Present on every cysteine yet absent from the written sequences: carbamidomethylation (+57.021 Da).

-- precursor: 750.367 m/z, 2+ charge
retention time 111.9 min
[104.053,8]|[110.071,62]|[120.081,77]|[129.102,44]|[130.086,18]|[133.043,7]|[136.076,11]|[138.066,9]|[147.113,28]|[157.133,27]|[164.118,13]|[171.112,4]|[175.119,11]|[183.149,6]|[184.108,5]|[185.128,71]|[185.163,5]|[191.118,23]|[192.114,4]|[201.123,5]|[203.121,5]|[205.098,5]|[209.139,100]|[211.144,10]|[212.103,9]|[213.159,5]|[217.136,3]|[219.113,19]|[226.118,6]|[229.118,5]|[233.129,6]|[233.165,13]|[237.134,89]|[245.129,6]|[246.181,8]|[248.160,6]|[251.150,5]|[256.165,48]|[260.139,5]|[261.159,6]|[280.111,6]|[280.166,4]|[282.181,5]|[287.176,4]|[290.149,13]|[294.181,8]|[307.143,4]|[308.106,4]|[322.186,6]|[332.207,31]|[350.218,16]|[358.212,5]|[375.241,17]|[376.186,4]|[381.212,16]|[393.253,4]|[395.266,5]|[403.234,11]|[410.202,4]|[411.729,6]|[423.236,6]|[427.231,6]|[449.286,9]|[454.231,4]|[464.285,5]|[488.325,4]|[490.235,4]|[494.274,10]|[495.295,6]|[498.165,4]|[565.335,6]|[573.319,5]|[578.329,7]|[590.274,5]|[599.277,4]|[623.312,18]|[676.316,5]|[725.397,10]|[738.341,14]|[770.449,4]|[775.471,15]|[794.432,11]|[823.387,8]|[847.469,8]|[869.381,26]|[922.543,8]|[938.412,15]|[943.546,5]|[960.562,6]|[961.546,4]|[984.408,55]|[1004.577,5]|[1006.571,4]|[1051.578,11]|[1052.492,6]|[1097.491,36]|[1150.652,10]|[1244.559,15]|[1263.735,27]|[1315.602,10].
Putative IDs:
1. LAAFLDMDEATFR | near certain
Modified residues: none | Molecular formula: C67H102N16O21S | Cleavages seen: 11 of 12 | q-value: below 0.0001 | Protein match: Eukaryotic translation initiation factor 3 subunit L (v1g169424, A7SDW5) | Protein positions: 440-452 | Organism: Nematostella vectensis | Measured neutral mass: 1498.719 Da | Order not fixed by the main ion series: L1-A2
Marked peaks: {"immonium M": 104.053, "immonium F": 120.081, "a2": 157.133, "y1": 175.119, "b2": 185.128, "b3": 256.165, "internal AAF": 290.149, "y2": 322.186, "a4": 375.241, "internal FLD": 376.186, "b4": 403.234, "y3": 423.236, "y4": 494.274, "y5": 623.312, "y6": 738.341, "y7": 869.381, "y8": 984.408, "y9": 1097.491, "y10": 1244.559, "y11": 1315.602}

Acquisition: Material from Nematostella vectensis was analysed. Digest: trypsin. The mass spectrometer used was Q Exactive, with HCD as the fragmentation method.